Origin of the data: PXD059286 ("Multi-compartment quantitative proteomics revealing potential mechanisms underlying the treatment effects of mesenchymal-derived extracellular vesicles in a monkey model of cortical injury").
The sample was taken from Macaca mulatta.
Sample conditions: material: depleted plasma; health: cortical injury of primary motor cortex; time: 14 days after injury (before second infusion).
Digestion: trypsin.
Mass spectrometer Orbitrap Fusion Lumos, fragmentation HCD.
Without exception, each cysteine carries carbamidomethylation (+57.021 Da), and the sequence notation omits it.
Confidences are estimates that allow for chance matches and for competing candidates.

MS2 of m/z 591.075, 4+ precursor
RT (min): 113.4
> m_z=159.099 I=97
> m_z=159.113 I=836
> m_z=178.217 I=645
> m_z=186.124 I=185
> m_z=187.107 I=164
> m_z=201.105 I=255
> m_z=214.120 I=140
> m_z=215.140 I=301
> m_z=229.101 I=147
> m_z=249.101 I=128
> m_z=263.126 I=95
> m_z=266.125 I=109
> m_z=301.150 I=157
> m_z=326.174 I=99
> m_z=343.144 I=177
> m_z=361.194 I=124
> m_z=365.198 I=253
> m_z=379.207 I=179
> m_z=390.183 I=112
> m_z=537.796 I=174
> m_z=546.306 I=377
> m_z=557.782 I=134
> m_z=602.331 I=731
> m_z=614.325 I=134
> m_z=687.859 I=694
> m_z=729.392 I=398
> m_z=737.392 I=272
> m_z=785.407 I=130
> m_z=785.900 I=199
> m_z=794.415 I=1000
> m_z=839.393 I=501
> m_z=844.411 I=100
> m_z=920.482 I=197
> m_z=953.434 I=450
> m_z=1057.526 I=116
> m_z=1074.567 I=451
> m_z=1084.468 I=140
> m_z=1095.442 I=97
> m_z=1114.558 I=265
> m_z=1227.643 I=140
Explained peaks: 602.33 is y5, 1074.57 is y9, 266.13 is b2 +QH, 379.21 is b3 +L, 546.31 is b9++, 249.10 is b2-NH3, 537.80 is b9-NH3++, 326.17 is internal PDL, 390.18 is internal KM[Oxidation]N
Candidates, best first:
#1 QHLPLIKM[Oxidation]NPVPDLFPPNFK 0.90
Mods: oxidation on M8; Theoretical neutral mass: 2360.2715 Da; Bonds covered: 5 of 19; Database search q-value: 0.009; Precursor neutral mass: 2360.271 Da